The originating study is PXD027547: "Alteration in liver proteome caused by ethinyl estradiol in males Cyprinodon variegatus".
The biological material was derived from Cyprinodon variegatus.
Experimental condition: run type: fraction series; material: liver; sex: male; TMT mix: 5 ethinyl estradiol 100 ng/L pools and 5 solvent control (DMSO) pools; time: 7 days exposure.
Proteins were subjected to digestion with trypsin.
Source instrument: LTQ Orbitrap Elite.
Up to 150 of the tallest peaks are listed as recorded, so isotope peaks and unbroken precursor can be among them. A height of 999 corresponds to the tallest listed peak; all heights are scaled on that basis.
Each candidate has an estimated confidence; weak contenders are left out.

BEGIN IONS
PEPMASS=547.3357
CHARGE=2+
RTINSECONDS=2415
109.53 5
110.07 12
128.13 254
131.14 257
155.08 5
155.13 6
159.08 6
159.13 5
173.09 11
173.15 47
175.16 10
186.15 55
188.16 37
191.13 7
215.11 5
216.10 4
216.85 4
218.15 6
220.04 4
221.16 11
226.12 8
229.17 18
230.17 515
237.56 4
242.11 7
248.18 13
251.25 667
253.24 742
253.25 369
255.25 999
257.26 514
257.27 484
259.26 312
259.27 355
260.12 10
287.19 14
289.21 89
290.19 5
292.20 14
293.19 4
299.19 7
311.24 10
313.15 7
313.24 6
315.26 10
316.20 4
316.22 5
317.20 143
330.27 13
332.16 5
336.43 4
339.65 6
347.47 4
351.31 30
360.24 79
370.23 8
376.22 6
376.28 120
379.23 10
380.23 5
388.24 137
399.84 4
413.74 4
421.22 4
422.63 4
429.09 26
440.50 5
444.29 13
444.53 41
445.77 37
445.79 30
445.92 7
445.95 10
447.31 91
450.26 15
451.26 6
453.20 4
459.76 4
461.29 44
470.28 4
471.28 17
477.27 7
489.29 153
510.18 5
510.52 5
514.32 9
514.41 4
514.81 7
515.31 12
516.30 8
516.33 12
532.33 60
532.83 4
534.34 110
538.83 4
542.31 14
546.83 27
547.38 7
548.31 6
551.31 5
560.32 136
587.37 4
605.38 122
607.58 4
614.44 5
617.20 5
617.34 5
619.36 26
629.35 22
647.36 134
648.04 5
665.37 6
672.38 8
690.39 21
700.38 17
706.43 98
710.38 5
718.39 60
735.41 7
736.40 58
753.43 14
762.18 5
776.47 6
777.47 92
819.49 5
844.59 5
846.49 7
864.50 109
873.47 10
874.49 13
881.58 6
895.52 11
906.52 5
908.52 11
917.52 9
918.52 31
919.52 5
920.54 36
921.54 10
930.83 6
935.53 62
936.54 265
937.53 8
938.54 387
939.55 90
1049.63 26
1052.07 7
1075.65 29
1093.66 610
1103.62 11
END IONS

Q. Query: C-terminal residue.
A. Lysine, i.e. K.

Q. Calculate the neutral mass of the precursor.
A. The expression (m/z − 1.00728) × 2 evaluates to 1092.657 Da.

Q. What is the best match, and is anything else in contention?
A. (tmt)-SATASAK(tmt)
Probability correct: 0.99

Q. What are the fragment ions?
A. p+ at 1093.66 | whole tag at 230.17 | reporter ion at 131.14 | reporter ion at 128.13 | b3+ at 489.29 | b1+ at 317.20 | b2+ at 388.24 | b4+ at 560.32 | b5+ at 647.36 | y4+ at 605.38 | y1+ at 376.28 | y3+ at 534.34 | y5+ at 706.43 | y6+ at 777.47 | y2+ at 447.31 | a1+ at 289.21 | a2+ at 360.24 | b6+ at 718.39 | a4+ at 532.33 | a3+ at 461.29 | a5+ at 619.36 | b5-H2O+ at 629.35 | a6+ at 690.39 | b6-H2O+ at 700.38 | b3-H2O+ at 471.28 | b4-H2O+ at 542.31 | y3-H2O+ at 516.33 | b2-H2O+ at 370.23 | y4-H2O+ at 587.37